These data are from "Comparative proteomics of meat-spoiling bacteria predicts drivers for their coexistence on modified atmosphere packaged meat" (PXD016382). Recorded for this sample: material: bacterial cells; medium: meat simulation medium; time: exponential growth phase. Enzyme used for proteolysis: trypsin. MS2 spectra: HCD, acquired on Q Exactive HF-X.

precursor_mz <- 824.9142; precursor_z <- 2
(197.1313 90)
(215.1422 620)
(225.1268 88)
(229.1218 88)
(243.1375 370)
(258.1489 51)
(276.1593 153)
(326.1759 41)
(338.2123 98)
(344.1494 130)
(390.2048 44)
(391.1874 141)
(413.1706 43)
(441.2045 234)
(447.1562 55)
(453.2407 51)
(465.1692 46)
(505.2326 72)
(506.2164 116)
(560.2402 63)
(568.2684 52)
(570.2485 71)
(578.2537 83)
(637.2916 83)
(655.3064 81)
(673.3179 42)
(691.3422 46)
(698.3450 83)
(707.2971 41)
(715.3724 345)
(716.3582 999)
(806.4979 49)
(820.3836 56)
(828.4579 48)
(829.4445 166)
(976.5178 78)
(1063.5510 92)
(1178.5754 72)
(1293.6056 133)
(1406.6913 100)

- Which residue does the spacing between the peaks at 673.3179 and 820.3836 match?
  The gap comes to 147.0657. The residue that fits is phenylalanine (F), residue mass 147.0684.

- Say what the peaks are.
  y2+ +EK	276.1593
y3+ +N[Deamidated]	391.1874
y4+ +D	506.2164
y6+ +PI	716.3582
y7+ +I	829.4445
y8+ +F	976.5178
y9+ +S	1063.5510
y10+ +D	1178.5754
y11+ +D	1293.6056
y12+ +L	1406.6913
b2+ +EI	243.1375
b6+	673.3179
b7+ +F	820.3836
y2-H2O+	258.1489
y6-H2O+	698.3450
b2-H2O+	225.1268
b3-H2O+	338.2123
b4-H2O+	453.2407
b5-H2O+	568.2684
b6-H2O+	655.3064
a2+	215.1422
int. LD	229.1218
int. PID	326.1759
int. LDD	344.1494
int. PIDN[Deamidated]	441.2045
int. DDSF	465.1692
int. PIDN[Deamidated]E	570.2485

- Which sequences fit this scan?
  EILDDSFIPIDN[Deamidated]EK (prob. 98%)